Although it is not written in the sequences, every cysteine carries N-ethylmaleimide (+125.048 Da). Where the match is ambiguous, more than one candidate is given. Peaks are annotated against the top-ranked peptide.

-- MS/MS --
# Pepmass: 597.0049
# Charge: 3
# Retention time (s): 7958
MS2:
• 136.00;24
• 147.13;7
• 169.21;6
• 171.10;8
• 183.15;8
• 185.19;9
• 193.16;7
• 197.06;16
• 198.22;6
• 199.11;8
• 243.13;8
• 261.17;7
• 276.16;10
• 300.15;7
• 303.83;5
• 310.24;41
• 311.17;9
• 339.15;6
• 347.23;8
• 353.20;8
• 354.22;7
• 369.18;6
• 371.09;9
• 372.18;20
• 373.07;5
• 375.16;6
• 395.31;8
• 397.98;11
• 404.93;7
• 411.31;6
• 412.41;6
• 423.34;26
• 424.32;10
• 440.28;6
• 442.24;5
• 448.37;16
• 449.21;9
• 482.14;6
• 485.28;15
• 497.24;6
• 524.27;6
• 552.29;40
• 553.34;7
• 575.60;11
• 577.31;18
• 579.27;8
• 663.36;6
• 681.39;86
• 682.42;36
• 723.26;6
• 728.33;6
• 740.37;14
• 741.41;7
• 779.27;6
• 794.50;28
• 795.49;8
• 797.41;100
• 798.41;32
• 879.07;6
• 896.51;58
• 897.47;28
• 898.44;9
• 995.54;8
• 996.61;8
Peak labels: 136.00 -> imm. Y | 147.13 -> y1 | 169.21 -> a2 | 197.06 -> b2 | 243.13 -> y2-NH3 | 310.24 -> b3 | 347.23 -> y3 | 395.31 -> a4 | 397.98 -> b7++ | 423.34 -> b4 | 424.32 -> b4 M+1 | 448.37 -> y4 | 552.29 -> b5 | 553.34 -> b5 M+1 | 577.31 -> y5 | 663.36 -> b6-H2O | 681.39 -> b6 | 682.42 -> b6 M+1 | 740.37 -> y6 | 741.41 -> y6 M+1 | 794.50 -> b7 | 795.49 -> b7 M+1 | 797.41 -> y7 | 798.41 -> y7 M+1 | 896.51 -> y8 | 897.47 -> y8 M+1 | 995.54 -> y9
Best hit: (+26.02)-VAIIEELVVGYETSLK
Match confidence: 90%
Calculated monoisotopic mass: 1787.9921 Da | Precursor mass error: +0.4 ppm | Bond coverage: 13 of 15 | Organism: Homo sapiens | Neutral mass: 1787.993 Da | Order not fixed by the main ion series: V1-A2, S14-L15

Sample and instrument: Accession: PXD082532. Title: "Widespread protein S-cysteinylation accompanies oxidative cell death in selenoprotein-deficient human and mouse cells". Organisms in this study: Homo sapiens and Mus musculus. The sample was digested using trypsin. The peptide ions were fragmented by HCD; the mass spectrometer was Orbitrap Fusion Lumos. Expect fragment mass errors of up to 0.5 m/z.